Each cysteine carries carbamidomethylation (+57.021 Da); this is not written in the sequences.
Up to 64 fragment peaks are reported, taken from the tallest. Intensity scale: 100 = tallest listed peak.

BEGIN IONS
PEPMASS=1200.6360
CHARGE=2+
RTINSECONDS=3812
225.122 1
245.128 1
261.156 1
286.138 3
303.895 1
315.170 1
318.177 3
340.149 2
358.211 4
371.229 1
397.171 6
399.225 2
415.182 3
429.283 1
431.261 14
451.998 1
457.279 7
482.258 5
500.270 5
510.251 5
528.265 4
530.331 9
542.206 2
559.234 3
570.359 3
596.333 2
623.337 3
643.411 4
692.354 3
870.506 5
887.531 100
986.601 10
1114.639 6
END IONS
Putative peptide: ELDGLLSDENLSQVPFLVLGNK, 0.90
Mods: none | Chemical formula: C107H174N26O36 | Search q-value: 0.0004 | From protein: Uncharacterized protein (PPAR00522_LOCUS21016, A0A7S0VK49) | Residues: 109-130 | Order not fixed by the main ion series: E1-G4, L6-Q13, P15-F16, N21-K22
Assignments: b2-H2O 225.122; int PF 245.128; y2 261.156; int LDG 286.138; y3 318.177; b3-H2O 340.149; int PFL 358.211; int GLLS 371.229; b4-H2O 397.171; int LDGL 399.225; b4 415.182; y4 431.261; int VPFL 457.279; a5 500.270; b5-H2O 510.251; b5 528.265; y5 530.331; b6-H2O 623.337; y6 643.411; y8-NH3 870.506; y8 887.531; y9 986.601

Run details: Material from Polytomella sp. SAG 198.80 was analysed. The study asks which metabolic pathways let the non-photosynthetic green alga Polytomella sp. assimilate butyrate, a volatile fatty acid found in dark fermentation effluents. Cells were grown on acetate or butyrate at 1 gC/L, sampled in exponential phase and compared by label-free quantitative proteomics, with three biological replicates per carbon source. Experimental condition: strain: SAG 198.80; material: cells; medium: HAP medium with acetate (1 gC/L); time: exponential growth phase. Proteins were cut into peptides with trypsin. Source instrument: Q Exactive HF.